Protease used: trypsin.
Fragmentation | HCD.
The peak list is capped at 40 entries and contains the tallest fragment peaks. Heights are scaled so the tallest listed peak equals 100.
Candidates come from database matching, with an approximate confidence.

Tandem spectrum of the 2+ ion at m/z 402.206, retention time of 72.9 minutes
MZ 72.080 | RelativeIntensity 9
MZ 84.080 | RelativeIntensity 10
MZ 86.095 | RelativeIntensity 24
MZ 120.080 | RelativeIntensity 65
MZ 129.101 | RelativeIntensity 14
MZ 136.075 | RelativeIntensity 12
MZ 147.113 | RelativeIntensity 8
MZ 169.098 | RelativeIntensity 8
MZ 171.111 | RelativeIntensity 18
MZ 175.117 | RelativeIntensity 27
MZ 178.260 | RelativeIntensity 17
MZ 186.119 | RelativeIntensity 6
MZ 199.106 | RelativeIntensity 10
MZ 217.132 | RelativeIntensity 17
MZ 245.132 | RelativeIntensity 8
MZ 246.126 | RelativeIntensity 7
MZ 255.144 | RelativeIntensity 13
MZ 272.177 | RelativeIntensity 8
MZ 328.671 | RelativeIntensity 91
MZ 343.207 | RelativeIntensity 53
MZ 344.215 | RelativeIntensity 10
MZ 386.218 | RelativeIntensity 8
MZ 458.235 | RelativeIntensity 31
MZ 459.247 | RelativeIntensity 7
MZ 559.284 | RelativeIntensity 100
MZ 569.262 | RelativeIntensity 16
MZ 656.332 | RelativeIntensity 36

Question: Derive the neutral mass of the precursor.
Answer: Result 802.397 Da; calc: (m/z − 1.00728) × 2.

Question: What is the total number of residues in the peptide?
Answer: Residue count: 7.

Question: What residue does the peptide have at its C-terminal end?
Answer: Arginine, i.e. R.

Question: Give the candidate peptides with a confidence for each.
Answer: FPTDAPR
Reliability: 99%
Runners-up: none

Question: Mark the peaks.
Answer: y1+ (175.117), y2+ (272.177), y3+ (343.207), y4+ (458.235), y5+ (559.284), y6+ (656.332), y6++ (328.671), b2+ (245.132), y2-NH3+ (255.144), a2+ (217.132), AP internal (169.098), PT-CO internal (171.111), PT internal (199.106), imm(F) (120.080)

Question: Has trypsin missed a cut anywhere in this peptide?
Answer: None were missed.